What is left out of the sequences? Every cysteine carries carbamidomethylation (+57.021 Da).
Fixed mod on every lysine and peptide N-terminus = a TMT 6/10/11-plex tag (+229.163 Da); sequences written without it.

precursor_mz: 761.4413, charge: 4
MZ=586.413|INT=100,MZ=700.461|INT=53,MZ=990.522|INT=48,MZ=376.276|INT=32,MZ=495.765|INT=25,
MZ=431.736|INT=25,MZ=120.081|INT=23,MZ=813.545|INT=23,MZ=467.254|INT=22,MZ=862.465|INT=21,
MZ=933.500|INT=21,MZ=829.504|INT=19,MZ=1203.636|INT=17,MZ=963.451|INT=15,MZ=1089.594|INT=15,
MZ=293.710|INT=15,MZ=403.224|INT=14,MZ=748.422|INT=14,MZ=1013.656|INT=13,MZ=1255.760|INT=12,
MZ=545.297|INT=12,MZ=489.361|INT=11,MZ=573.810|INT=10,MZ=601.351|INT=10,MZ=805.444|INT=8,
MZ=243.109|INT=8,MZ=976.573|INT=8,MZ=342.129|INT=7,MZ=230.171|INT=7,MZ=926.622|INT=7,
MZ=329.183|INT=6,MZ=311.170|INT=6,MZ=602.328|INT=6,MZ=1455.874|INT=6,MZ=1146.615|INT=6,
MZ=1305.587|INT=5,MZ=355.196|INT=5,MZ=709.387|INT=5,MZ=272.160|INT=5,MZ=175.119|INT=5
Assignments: 376.28 [y1 +K], 489.36 [y2 +L], 586.41 [y3 +P], 293.71 [y3^2+], 700.46 [y4 +N], 813.55 [y5 +L], 926.62 [y6 +L], 1013.66 [y7 +S], 1255.76 [y9 +NQ], 1455.87 [y11 +TV], 601.35 [b5], 748.42 [b6 +F], 805.44 [b7 +G], 862.47 [b8 +G], 933.50 [b9 +A], 990.52 [b10 +G], 1089.59 [b11 +V], 1146.62 [b12 +G], 1203.64 [b13 +G], 243.11 [internal NQ], 272.16 [internal GIT], 311.17 [internal QSL-H2O], 329.18 [internal QSL], 120.08 [imm(F)], 230.17 [cleaved tag]
Match: GSLGGFGGAGVGGITAVTVNQSLLNPLK (99%)
Elemental formula: C130[13C]8H230N34[15N]2O40
Calculated monoisotopic mass: 3041.7279 Da
Precursor error: +2.7 ppm
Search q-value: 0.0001
Source protein: Keratin, type II cytoskeletal 8 (Krt8, Q10758)
Position in protein: 50-77
Measured neutral mass: 3041.736 Da
Stretches of unproven order: G1-G5, I14-V17, T18-V19, N20-Q21

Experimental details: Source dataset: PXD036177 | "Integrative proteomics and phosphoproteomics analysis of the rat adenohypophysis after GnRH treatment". The sample derives from Rattus norvegicus. The peptides come from proteins digested with trypsin. The instrument was Q Exactive HF, and the fragmentation method was HCD.